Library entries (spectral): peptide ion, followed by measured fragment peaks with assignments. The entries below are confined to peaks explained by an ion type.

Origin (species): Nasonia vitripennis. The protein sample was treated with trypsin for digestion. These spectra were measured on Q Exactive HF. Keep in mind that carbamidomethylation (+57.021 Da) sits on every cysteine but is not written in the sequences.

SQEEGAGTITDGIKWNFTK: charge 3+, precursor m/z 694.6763
147.11 24 y1
159.09 10 Imm-W
198.09 11 b2-H2O
199.07 18 b2-NH3
216.10 100 b2
248.16 16 y2
258.11 10 internal EGA
287.13 8 internal GAGT
328.11 13 b3-NH3
345.14 22 b3
509.27 11 y4
605.31 10 y10^2
661.85 9 y11^2
712.38 9 y12^2
740.89 37 y13^2
776.41 18 y14^2
796.40 10 y15-NH3^2
804.92 41 y15^2
823.44 31 y6
860.43 11 y16-H2O^2
869.44 28 y16^2
924.95 11 y17-H2O^2
925.46 18 y17-H2O^2+i
933.96 27 y17^2
993.55 33 y8
1209.62 44 y10
1322.71 15 y11
P(correct): 0.99

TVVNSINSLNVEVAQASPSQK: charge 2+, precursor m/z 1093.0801
173.13 29 a2
201.12 40 b2
202.08 5 internal NS
214.12 13 internal VN
258.15 3 y2-NH3
275.17 4 y2
283.14 10 internal VNS-H2O
297.15 9 internal NSI-H2O
300.19 12 b3
301.15 18 internal VNS
315.17 10 internal NSI
362.20 5 y3
384.18 12 internal QASP
396.22 9 b4-H2O
414.23 12 b4
429.21 6 internal NSIN
441.24 4 y4-H2O
459.25 100 y4
483.25 19 b5-H2O
484.24 5 b5-NH3
501.27 21 b5
528.27 16 y5-H2O
546.29 65 y5
586.35 3 a6
596.34 20 b6-H2O
597.32 10 b6-NH3
614.34 9 b6
617.32 42 y6
710.38 9 b7-H2O
711.37 10 b7-NH3
727.37 6 y7-H2O
745.38 34 y7
798.40 6 b8-NH3
815.42 5 b8
816.42 82 y8
911.47 4 b9-NH3
915.49 30 y9
1026.51 5 y10-H2O
1027.50 9 y10-NH3
1042.55 4 b10
1044.52 72 y10
1124.58 4 b11-NH3
1141.61 15 b11
1143.60 28 y11
1239.62 4 y12-H2O
1240.61 12 y12-NH3
1257.64 80 y12
1353.69 5 y13-NH3
1370.72 41 y13
1440.72 5 y14-NH3
1457.76 43 y14
1553.77 5 y15-H2O
1554.77 19 y15-NH3
1571.80 89 y15
1684.88 23 y16
1754.89 4 y17-NH3
1771.89 15 y17
1885.95 11 y18
P(correct): 0.99

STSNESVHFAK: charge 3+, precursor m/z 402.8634
84.08 67 Imm-K-NH3
102.06 13 Imm-E
110.07 32 Imm-H
120.08 16 Imm-F
129.10 100 y1-H2O
130.09 30 y1-NH3
147.11 46 y1
161.09 83 a2
171.08 25 b2-H2O
189.09 46 b2
200.14 5 y2-H2O
201.12 6 y2-NH3
218.15 23 y2
251.64 17 y4^2
324.17 4 internal SVH
356.17 4 internal HFA
365.22 24 y3
400.21 15 y7-H2O^2
457.73 5 y8-NH3^2
466.23 12 y8^2
501.24 17 y9-NH3^2
502.28 35 y4
509.75 13 y9^2
601.34 14 y5
688.38 35 y6
817.42 24 y7
931.46 4 y8
P(correct): 0.99

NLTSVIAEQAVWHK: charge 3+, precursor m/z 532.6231
110.07 16 Imm-H
129.10 32 y1-H2O
130.09 14 y1-NH3
147.11 26 y1
157.13 9 internal IA-CO
159.09 10 Imm-W
159.11 9 internal SV-CO
161.09 2 internal TS-CO
171.08 7 internal TS-H2O
185.13 7 internal IA
185.16 11 internal VI-CO
187.11 10 internal SV
187.14 10 internal LT-CO
189.09 8 internal TS
197.13 6 internal LT-H2O
200.14 100 a2
201.09 3 internal AE
211.11 8 b2-NH3
213.16 7 internal VI
215.14 12 internal LT
228.13 26 b2
266.16 9 y2-H2O
270.14 30 internal TSV-H2O
284.17 24 y2
288.16 17 internal TSV
324.14 10 internal WH
329.18 3 b3
376.20 5 y6-NH3^2
401.24 3 internal LTSV
470.25 26 y3
484.75 8 y8^2
541.29 16 y9^2
569.32 13 y4
590.83 3 y10^2
634.34 3 y11^2
634.84 3 y11^2+i
640.36 17 y5
684.86 8 y12^2
751.38 9 y6-NH3
768.41 14 y6
879.44 3 y7-H2O
897.45 19 y7
968.49 46 y8
1081.58 25 y9
1180.66 3 y10
P(correct): 0.99

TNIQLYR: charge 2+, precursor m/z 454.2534
74.06 26 a1
84.04 10 Imm-Q-NH3
86.10 100 Imm-L/I
87.06 4 Imm-N
101.07 6 Imm-Q
112.09 1 Imm-R-NH3
136.08 32 Imm-Y
158.09 1 y1-NH3
175.12 19 y1
188.10 4 a2
198.09 4 b2-H2O
199.07 4 b2-NH3
200.14 6 internal NI-CO
216.10 37 b2
228.13 3 internal NI
242.15 4 internal IQ
249.16 6 internal LY-CO
277.15 3 internal LY
312.15 8 b3-NH3
321.15 2 y2-NH3
329.18 7 b3
338.18 9 y2
451.27 23 y3
562.30 6 y4-NH3
579.33 22 y4
692.41 16 y5
P(correct): 0.99